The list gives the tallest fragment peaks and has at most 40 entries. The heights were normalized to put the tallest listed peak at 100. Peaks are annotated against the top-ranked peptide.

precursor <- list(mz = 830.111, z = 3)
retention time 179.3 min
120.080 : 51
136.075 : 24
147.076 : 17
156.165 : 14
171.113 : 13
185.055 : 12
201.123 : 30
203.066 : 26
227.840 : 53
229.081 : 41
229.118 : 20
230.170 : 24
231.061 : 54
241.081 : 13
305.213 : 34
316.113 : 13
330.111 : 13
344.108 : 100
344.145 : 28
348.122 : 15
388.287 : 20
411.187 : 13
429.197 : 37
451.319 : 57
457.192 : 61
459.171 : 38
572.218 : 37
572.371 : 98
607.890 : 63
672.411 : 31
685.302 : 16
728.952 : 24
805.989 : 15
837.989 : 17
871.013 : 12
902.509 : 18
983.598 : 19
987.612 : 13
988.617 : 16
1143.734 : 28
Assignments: 451.32 y1, 1143.73 y4, 572.37 y4++, 607.89 y5++, 672.41 y6++, 728.95 y7++, 837.99 y9++, 902.51 y10++, 229.08 b2, 344.11 b3, 457.19 b4, 572.22 b5, 685.30 b6, 805.99 y9-CH4SO++, 316.11 a3, 429.20 a4, 201.12 internal DI-CO, 203.07 internal DD-CO, 229.12 internal DI, 231.06 internal DD, 330.11 internal EAM(+15.99)-H2O, 344.15 internal DDI, 348.12 internal EAM(+15.99), 459.17 internal DDID, 136.08 immonium Y, 305.21 cleaved tag
Proposed sequence: (+42.01)-ADDIDIEAM(+15.99)LEAPYK(+304.21)K(+304.21)
Conf.: 99%
Elemental formula: C98[13C]14H180N20[15N]4O36S
Calculated monoisotopic mass: 2487.3064 Da
Bond coverage: 11 of 15
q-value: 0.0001
Source protein: RNA-binding protein 39 (RBM39, Q14498)
Species: Homo sapiens
Order taken from the database: A1-D2, A8-M9, P13-K15

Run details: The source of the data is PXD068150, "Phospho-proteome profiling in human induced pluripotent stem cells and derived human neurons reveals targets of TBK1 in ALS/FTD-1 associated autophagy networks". This one is from Homo sapiens. Conditions of this sample: method: TMTpro 18-plex, Orbitrap HCD MS2. enzyme=trypsin. Fragmentation type: HCD.